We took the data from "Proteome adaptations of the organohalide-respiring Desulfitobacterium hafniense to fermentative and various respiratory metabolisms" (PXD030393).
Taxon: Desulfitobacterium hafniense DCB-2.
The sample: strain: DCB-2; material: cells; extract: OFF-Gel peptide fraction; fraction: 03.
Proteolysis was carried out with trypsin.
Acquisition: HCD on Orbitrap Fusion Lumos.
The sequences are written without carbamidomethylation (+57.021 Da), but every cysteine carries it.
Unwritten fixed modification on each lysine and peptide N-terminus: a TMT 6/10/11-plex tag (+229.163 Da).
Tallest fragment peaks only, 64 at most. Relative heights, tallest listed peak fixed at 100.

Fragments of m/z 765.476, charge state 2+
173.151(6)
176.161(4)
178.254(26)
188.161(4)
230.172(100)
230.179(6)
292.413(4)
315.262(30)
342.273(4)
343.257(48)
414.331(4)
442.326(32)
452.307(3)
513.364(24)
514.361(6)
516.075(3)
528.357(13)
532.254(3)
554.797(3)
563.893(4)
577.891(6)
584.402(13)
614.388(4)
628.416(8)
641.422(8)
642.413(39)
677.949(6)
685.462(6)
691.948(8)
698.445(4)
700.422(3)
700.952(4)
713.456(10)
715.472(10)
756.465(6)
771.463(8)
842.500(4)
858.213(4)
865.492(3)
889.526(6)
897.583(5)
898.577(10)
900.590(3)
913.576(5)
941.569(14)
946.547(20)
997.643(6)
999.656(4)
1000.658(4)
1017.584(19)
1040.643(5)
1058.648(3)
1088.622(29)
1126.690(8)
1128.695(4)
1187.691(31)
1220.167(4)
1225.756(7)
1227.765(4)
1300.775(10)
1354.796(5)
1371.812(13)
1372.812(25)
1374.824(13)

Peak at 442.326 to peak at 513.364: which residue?
Gap 71.038: alanine (A), residue mass 71.037.

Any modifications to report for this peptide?
No, none.

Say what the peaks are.
y6 (889.526), y7 +G (946.547), y8 +A (1017.584), y9 +A (1088.622), y10 +V (1187.691), b1 +I (343.257), b2 +V (442.326), b3 +A (513.364), b4 +A (584.402), b5 +G (641.422), b6 +G (698.445), b7^2 +K (528.357), b8^2 +V (577.891), b9^2 +E (642.413), b10^2 +V (691.948), a1 (315.262), a2 (414.331), precursor-H2O^2 (756.465), internal GKV (514.361), whole tag (230.172)

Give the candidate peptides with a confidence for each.
IVAAGGKVEVE, probability 99%

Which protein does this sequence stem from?
Large ribosomal subunit protein uL15 (rplO, B8G1Y5), residues 137 to 147.

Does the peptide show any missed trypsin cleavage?
Number missed: 1, directly after K7.

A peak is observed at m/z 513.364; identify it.
m/z 513.364, ion b3, the first 3 residues (IVA), charge 1+.